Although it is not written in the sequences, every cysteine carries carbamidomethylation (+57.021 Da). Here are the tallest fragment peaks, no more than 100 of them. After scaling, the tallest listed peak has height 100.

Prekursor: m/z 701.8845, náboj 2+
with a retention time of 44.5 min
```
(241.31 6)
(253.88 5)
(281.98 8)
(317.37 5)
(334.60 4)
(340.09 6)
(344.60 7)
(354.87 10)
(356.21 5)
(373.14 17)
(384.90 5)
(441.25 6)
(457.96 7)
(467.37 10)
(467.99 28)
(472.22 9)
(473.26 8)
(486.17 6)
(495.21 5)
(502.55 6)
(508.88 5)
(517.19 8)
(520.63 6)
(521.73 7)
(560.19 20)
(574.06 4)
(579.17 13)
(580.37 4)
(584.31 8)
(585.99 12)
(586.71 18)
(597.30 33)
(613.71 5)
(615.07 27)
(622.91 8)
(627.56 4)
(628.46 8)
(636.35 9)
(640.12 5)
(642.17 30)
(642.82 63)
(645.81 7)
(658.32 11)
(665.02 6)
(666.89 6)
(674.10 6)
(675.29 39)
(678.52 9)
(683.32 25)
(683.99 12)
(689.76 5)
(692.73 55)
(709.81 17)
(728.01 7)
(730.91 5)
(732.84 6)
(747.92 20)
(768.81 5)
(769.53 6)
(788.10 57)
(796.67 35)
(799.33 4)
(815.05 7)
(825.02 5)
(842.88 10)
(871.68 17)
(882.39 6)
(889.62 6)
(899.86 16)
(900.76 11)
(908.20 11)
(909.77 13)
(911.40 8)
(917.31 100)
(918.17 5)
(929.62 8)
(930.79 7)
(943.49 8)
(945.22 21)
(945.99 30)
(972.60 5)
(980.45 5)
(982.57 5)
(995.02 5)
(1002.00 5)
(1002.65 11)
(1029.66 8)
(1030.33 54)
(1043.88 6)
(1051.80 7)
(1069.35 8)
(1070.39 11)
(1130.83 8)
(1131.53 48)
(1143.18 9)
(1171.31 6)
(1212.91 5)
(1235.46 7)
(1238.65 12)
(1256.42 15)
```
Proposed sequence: TGLTIEIDGGLWK
Assignment confidence: 0.99
Modified residues: none; Chemical formula: C64H103N15O20; Monoisotopic mass: 1401.7504 Da; Mass error: +2.9 ppm; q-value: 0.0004; Protein: Elongation factor P (efp, A0A2T5IKH2); Species: Trichococcus patagoniensis; Measured neutral mass: 1401.754 Da
Peak identities:
y5: 560.19
y6: 675.29
y7: 788.10
y8: 917.31
y9: 1030.33
y10: 1131.53
y11^2: 622.91
b4: 373.14
b6: 615.07
b11: 1070.39
b12: 1256.42
b3-18: 253.88
b4-18: 354.87
b5-18: 467.99
b6-18: 597.30
b9-18: 882.39
precursor-18^2: 692.73
y8 iso1: 918.17

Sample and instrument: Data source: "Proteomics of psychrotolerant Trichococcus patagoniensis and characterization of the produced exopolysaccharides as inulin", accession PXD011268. Sample source (organism): Trichococcus patagoniensis. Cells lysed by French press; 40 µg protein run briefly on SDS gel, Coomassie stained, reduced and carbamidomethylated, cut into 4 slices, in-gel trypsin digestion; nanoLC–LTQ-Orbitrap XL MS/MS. Digestion of the proteins employed trypsin. Peptides were fragmented with CID. Fragment tolerance: 0.5 m/z.